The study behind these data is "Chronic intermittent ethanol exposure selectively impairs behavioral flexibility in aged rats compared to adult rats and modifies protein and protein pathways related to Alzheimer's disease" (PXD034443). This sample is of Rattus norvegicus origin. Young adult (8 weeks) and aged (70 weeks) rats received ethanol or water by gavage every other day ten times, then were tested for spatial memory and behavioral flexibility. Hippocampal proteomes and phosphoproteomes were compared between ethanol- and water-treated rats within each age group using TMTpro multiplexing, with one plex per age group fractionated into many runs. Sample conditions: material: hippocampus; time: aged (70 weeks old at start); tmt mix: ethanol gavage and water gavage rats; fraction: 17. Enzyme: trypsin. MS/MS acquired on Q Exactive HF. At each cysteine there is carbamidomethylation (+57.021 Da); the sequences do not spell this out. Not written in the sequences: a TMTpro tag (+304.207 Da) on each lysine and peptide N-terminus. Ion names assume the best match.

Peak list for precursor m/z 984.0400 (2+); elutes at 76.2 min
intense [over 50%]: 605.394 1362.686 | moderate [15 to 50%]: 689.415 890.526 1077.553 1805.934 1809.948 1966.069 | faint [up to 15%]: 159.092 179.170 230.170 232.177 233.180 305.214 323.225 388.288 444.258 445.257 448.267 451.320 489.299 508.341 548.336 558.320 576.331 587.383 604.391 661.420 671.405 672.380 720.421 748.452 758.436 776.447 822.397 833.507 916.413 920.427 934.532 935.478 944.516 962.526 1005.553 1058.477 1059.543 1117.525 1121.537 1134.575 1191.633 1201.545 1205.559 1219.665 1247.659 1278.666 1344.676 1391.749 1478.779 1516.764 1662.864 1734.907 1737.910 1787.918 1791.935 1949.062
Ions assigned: 159.092 W immonium | 305.214 cleaved tag | 451.320 y1 | 489.299 b2 | 508.341 y2 | 548.336 a3 | 558.320 b3-18 | 576.331 b3 | 587.383 y3-18 | 605.394 y3 | 661.420 a4 | 671.405 b4-18 | 689.415 b4 | 720.421 y4 | 748.452 a5 | 758.436 b5-18 | 776.447 b5 | 833.507 y5 | 890.526 y6 | 934.532 a6 | 944.516 b6-18 | 962.526 b6 | 1005.553 y7 | 1059.543 b7-18 | 1077.553 b7 | 1134.575 b8 | 1191.633 y8 | 1219.665 a9 | 1247.659 b9 | 1278.666 y9 | 1344.676 b10-18 | 1362.686 b10 | 1391.749 y10 | 1478.779 y11 | 1516.764 b12
Assignment: PSSISWDGLDPGK
Confidence in the match: very strong
Modifications: only the fixed ones
Elemental formula: C76[13C]14H141N17[15N]4O27
Precursor error: -0.1 ppm
Bonds covered: 11 of 12
Protein's organism: Rattus norvegicus